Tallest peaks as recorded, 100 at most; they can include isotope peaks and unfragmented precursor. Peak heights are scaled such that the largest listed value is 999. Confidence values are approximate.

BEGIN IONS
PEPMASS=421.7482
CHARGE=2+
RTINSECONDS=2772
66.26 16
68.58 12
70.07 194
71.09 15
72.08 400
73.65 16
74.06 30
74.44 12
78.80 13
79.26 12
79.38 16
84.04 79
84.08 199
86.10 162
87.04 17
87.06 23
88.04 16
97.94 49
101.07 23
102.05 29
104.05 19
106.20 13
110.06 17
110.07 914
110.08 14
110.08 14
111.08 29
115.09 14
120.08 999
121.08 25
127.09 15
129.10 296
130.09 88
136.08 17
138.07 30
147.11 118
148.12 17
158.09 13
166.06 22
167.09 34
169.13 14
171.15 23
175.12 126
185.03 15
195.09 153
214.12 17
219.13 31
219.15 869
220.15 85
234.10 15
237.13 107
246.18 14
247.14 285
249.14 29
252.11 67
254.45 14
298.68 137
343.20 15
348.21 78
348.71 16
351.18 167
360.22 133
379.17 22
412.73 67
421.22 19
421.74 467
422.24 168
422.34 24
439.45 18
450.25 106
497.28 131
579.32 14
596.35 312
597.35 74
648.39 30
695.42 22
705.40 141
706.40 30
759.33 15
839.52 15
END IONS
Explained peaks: 147.11 [y1]; 246.18 [y2]; 360.22 [y3]; 497.28 [y4]; 249.14 [y4²⁺]; 596.35 [y5]; 298.68 [y5²⁺]; 695.42 [y6]; 348.21 [y6²⁺]; 247.14 [b2]; 129.10 [y1-H2O]; 130.09 [y1-NH3]; 343.20 [y3-NH3]; 219.15 [a2]; 214.12 [int NV]; 237.13 [int VH]; 252.11 [int HN]; 351.18 [int VHN]; 450.25 [int VVHN]; 72.08 [Imm-V]; 84.08 [Imm-K-NH3]; 87.06 [Imm-N]; 110.07 [Imm-H]; 120.08 [Imm-F]; 111.08 [Imm-H isotope]; 121.08 [Imm-F isotope]; 148.12 [y1 isotope]; 220.15 [a2 isotope]; 348.71 [y6²⁺ isotope]
Best match: FVVHNVK
P(correct): 0.99
Chemical formula: C40H63N11O9
Backbone bonds with an ion: 6 of 6
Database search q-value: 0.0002
Residues whose order the peaks leave open: none

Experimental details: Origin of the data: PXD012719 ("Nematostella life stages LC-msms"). The specimen is from Nematostella vectensis. Digestion was done with trypsin. Fragmentation: HCD; instrument: Q Exactive.